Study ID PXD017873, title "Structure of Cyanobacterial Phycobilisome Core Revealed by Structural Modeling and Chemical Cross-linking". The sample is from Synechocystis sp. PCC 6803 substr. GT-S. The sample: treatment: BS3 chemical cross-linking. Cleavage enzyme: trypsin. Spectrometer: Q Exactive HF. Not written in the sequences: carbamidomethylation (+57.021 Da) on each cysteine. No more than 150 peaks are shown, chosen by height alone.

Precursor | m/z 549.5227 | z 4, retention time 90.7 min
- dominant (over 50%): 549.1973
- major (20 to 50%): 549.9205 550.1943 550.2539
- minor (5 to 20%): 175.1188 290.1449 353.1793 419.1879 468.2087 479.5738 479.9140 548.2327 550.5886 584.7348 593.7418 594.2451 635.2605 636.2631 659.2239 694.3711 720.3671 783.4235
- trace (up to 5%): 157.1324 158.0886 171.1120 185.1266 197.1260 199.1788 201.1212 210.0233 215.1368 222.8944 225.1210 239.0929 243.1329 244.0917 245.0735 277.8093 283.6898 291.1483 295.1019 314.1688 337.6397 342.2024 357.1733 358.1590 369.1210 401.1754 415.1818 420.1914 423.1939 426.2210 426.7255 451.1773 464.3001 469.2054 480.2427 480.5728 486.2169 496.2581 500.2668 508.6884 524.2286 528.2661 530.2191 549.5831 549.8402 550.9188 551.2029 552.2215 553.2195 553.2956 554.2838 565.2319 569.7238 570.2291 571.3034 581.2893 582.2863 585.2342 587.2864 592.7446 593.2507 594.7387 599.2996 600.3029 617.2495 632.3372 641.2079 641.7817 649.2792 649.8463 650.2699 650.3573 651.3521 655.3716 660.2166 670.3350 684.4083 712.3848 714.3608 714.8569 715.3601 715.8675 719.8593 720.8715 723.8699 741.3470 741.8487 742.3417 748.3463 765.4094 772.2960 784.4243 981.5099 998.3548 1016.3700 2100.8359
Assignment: ELQDIIAILGLDELSEEDR and an aluminium ion in place of three protons (+23.958 Da), position not fixed by the fragments
Confidence: highly likely
From protein: ATP synthase subunit beta (atpD, P26527); Protein positions: 390-408; Observed mass: 2194.062 Da
Peak assignments:
* 175.1188 = y1+ +R
* 290.1449 = y2+ +D
* 419.1879 = y3+ +E
* 659.2239 = y5+ +SE[Cation:Al]
* 772.2960 = y6+ +L
* 451.1773 = y7++ +E
* 1016.3700 = y8+ +D
* 508.6884 = y8++
* 565.2319 = y9++ +L
* 593.7418 = y10++ +G
* 243.1329 = b2+ +EL
* 486.2169 = b4+ +QD
* 599.2996 = b5+ +I
* 712.3848 = b6+ +I
* 783.4235 = b7+ +A
* 401.1754 = y3-H2O+
* 641.2079 = y5-H2O+
* 998.3548 = y8-H2O+
* 584.7348 = y10-H2O++
* 225.1210 = b2-H2O+
* 353.1793 = b3-H2O+
* 468.2087 = b4-H2O+
* 581.2893 = b5-H2O+
* 694.3711 = b6-H2O+
* 765.4094 = b7-H2O+
* 215.1368 = a2+
* 571.3034 = a5+
* 157.1324 = int(IA-CO)
* 171.1120 = int(LG)
* 185.1266 = int(IA)
* 201.1212 = int(LS)
* 244.0917 = int(QD)
* 245.0735 = int(DE)
* 342.2024 = int(DII)
* 357.1733 = int(LQD)
* 358.1590 = int(LDE)
* 415.1818 = int(GLDE)
* 291.1483 = y2+ iso1
* 420.1914 = y3+ iso1
* 585.2342 = y10-H2O++ iso1
* 594.2451 = y10++ iso1
* 600.3029 = b5+ iso1
* 784.4243 = b7+ iso1